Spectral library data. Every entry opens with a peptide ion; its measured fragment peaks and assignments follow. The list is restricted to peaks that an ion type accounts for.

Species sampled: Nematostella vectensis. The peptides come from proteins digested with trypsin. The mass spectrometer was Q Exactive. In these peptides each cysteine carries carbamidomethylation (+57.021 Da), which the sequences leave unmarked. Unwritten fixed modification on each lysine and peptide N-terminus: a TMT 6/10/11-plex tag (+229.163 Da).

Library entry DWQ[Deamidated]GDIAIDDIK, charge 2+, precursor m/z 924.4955
159.091 31 imm W
230.170 100 intact tag
345.196 46 b1+
376.275 52 y1+
489.359 62 y2+
531.274 17 b2+
604.386 26 y3+
632.316 9 a3+
660.315 13 b3+
719.406 13 y4+
832.365 62 b5+
945.449 27 b6+
1016.482 22 b7+
1016.613 16 y7+
1244.597 9 b9+
1359.615 28 b10+
1503.770 12 y11+
Estimated probability: 0.99

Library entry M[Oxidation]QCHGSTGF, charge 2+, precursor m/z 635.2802
110.071 97 imm H
166.086 17 y1+
223.107 21 y2+
230.169 47 intact tag
401.679 34 b4++
430.190 47 b5++
441.265 12 b2-CH4SO+
464.700 15 b6-H2O++
505.261 13 b2+
601.298 42 b3-CH4SO+
603.279 25 p-CH4SO++
637.297 11 a3+
665.291 25 b3+
738.352 27 b4-CH4SO+
795.374 100 b5-CH4SO+
918.409 16 a6+
946.404 19 b6+
Estimated probability: 0.99

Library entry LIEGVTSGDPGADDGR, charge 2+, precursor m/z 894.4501
158.094 3 y1-NH3+
175.120 7 y1+
230.171 27 intact tag
232.142 33 y2+
315.258 10 a1+
341.147 2 int(DPGA)
343.253 21 b1+
347.166 17 y3+
428.342 3 a2+
456.173 2 int(PGADD)
456.337 12 b2+
557.384 3 a3+
585.379 12 b3+
642.400 10 b4+
669.293 3 y7-H2O+
687.303 100 y7+
713.472 5 a5+
741.469 10 b5+
842.516 4 b6+
885.444 3 p-H2O++
1101.594 41 b9+
1445.648 3 y15+
Estimated probability: 0.99

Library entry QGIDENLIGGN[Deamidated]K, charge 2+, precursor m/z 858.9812
102.055 9 imm E
230.169 100 intact tag
330.233 7 a1+
358.227 18 b1+
376.274 66 y1+
528.335 9 b3+
605.343 20 y4+
643.359 17 b4+
718.430 8 y5+
886.448 10 b6+
999.529 7 b7+
1112.610 8 b8+
1342.688 10 y11-NH3+
Estimated probability: 0.95